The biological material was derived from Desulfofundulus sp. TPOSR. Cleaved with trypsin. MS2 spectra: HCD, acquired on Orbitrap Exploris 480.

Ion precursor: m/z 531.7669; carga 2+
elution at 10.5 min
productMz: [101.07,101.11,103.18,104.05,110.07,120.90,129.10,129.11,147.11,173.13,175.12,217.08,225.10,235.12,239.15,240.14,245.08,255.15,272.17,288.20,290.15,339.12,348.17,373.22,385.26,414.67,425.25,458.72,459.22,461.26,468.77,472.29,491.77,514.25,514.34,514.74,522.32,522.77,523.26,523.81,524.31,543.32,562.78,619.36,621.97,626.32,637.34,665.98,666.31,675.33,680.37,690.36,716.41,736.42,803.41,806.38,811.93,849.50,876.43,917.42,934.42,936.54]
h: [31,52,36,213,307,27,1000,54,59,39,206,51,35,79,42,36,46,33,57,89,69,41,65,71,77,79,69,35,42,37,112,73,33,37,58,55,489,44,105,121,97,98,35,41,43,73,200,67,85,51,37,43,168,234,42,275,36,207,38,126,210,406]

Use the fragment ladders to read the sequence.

The neutral mass of the precursor (m/z 531.7669, 2+) is 1061.519 Da.

y-ion ladder, read starting at the C-terminus, from H2O plus a proton (19.018):
y1 175.12: +156.10 = R
y2 288.20: +113.08 = L/I
y 675.33: +387.13 = a gap, not read here
y 806.38: +131.05 = M
y 934.42: +128.04 = Q
The gap from the last y ion to the whole peptide (MH+) is 128.11, which corresponds to K

Sequence with mass gaps: KQM[387.13]LR. L = Leu or Ile.

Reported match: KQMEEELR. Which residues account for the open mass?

The gap of 387.13 is EEE, calculated 387.128.
Its calculated mass is 1061.518 Da, and the precursor gives 1061.519.

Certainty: 99%
Matched peaks:
m/z 101.07: Q immonium
m/z 101.11: a1
m/z 104.05: M immonium
m/z 129.11: R immonium
m/z 175.12: y1
m/z 239.15: b2-H2O
m/z 240.14: b2-NH3
m/z 288.20: y2
m/z 458.72: y7-H2O 2+
m/z 675.33: y5
m/z 806.38: y6
m/z 917.42: y7-NH3
m/z 934.42: y7